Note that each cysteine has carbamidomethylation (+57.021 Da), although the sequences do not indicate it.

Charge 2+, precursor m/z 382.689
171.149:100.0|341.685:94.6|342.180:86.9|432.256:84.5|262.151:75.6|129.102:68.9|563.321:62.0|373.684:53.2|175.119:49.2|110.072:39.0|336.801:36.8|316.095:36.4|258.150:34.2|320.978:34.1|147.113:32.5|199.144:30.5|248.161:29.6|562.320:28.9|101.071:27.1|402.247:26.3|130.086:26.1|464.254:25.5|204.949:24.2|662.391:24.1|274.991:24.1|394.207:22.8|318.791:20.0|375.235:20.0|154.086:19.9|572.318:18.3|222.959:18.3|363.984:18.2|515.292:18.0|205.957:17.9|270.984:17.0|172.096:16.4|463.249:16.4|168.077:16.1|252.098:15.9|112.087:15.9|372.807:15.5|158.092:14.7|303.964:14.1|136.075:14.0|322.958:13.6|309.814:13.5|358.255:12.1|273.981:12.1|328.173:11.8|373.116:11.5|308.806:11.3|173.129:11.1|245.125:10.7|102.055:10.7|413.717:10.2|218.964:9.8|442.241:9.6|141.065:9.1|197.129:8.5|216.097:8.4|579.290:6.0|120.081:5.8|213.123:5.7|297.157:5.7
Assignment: QGM[+15.9949]GLSR
Probability correct: 99%
PTMs: oxidation on M3
Theoretical neutral mass: 763.3647 Da
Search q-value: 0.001
Protein: Cytospin-A (Specc1l, Q2KN98)
Position in protein: 824-830
Residues the ladder does not order: Q1-G2
Ion assignments:
175.119	y1
262.151	y2
375.235	y3
432.256	y4
579.290	y5
245.125	y2-NH3
515.292	y5-CH4SO
572.318	y6-CH4SO
168.077	b2-H2O
316.095	b3-NH3
373.116	b4-NH3
101.071	a1
158.092	a2
373.684	precursor-H2O²⁺
112.087	immonium R-NH3

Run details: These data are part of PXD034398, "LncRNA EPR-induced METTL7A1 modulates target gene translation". Sample origin: Mus musculus. Digestion was done with trypsin. The experiment used Q Exactive as its mass spectrometer.